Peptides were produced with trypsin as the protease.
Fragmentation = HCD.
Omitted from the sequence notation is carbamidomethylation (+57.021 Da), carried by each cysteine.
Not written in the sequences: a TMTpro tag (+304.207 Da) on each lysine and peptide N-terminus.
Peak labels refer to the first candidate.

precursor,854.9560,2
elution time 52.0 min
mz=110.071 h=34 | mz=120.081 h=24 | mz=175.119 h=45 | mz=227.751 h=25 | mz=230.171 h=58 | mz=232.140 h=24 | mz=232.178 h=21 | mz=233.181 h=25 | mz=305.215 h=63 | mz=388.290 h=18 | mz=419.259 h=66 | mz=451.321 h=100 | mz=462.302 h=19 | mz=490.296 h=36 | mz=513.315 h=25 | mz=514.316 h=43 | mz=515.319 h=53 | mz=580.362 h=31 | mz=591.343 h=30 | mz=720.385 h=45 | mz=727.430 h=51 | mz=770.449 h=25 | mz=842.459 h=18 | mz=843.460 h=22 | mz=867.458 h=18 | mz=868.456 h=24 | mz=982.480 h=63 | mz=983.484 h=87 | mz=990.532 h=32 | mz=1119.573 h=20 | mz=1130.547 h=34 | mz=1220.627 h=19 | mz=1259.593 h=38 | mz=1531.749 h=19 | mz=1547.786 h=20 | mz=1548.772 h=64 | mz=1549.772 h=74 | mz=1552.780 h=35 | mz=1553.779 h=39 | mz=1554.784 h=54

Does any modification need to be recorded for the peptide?
None.

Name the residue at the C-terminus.
Lysine, symbol K.

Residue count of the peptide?
It contains 9 residues.

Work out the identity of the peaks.
451.32: y(1)
580.36: y(2)
727.43: y(3)
842.46: y(4)
419.26: b(1)
490.30: b(2)
591.34: b(3)
720.39: b(4)
867.46: b(5)
982.48: b(6)
462.30: a(2)
120.08: imm(F)
305.22: whole tag

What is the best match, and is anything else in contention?
NATEFDFEK
Probability: 99%

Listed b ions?
b1, b2, b3, b4, b5 and b6.

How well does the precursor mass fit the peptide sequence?
Calculation gives m/z 854.9555, hence an error of +0.6 ppm.